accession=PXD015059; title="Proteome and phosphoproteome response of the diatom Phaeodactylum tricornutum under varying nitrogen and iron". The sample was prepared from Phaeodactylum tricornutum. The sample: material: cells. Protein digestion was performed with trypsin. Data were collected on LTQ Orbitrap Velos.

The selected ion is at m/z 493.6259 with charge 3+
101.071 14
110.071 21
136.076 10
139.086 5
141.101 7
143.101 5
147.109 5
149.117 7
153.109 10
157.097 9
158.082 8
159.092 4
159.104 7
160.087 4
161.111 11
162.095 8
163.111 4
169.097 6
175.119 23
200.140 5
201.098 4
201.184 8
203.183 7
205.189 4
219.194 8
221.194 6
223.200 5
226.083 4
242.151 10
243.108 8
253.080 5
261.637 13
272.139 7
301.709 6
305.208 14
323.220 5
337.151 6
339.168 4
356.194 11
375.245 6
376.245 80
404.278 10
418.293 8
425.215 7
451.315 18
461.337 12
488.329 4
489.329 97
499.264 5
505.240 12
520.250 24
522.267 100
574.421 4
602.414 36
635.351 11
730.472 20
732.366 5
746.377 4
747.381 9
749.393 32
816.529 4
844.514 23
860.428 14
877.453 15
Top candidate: no peptide assigned